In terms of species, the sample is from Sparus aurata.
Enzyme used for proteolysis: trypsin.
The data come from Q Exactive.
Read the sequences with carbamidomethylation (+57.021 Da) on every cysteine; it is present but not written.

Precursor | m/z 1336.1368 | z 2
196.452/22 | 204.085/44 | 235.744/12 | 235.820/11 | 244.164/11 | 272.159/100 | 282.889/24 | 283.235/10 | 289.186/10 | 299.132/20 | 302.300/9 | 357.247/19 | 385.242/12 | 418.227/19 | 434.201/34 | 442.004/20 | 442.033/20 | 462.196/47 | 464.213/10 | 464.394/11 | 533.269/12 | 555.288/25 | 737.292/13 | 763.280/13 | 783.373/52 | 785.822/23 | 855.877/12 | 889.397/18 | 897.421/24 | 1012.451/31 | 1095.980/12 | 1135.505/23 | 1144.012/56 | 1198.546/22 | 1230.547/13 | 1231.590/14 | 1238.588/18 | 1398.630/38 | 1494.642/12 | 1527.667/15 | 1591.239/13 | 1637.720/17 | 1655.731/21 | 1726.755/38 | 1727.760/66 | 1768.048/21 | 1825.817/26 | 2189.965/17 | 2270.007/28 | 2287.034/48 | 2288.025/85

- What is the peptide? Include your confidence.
  TGLIPSNYVAEQAESVDNPMHEAAK (prob. 99%)

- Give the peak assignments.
    272.159 b3
  2288.025 y21 M+1
  1727.760 y16 M+1
  1144.012 y21++
  783.373 y7
  2287.034 y21
  462.196 internal-PSNY
  1726.755 y16
  1398.630 y13
  1012.451 y9
  2270.007 y21-NH3
  1825.817 y17
  555.288 y5
  897.421 y8
  1135.505 y21-NH3++
  1198.546 y11
  1655.731 y15
  299.132 internal-PSN
  357.247 a4
  418.227 y4
  2189.965 y20
  1637.720 y15-H2O
  385.242 b4
  244.164 a3
  289.186 y3
  464.213 internal-SNYV